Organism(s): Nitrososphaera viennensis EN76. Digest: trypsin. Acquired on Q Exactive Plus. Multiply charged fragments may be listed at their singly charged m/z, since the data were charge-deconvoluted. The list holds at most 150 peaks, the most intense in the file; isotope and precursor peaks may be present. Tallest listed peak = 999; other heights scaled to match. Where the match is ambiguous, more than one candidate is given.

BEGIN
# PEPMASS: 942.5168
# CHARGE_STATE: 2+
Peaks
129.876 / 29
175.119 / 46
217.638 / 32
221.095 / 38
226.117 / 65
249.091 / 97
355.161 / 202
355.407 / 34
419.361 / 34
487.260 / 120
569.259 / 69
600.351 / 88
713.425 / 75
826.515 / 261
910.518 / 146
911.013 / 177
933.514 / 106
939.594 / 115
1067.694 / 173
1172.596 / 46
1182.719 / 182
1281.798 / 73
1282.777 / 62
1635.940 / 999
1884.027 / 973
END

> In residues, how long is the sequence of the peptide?
17 residues long.

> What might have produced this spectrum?
M[Oxidation]TPQEVDKIILIGGPTR [almost certain, 99%]

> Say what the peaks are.
y1 (175.119) | a2 (221.095) | PQ internal (226.117) | b2 (249.091) | PQE internal (355.161) | y5 (487.260) | PQEVD internal (569.259) | y6 (600.351) | y7 (713.425) | y8 (826.515) | precursor-CH4SO++ (910.518) | precursor-CH4SO++ isotope (911.013) | precursor-H2O++ (933.514) | y9 (939.594) | y10 (1067.694) | y11 (1182.719) | y12 (1281.798) | y15 (1635.940) | precursor (1884.027)

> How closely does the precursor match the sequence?
The deviation from the calculated m/z of 942.5166 is +0.2 ppm.

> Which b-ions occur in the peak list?
b2.

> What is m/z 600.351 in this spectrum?
The peak at m/z 600.351 is assigned to y6, which represents the last 6 residues (IGGPTR), charge 1+.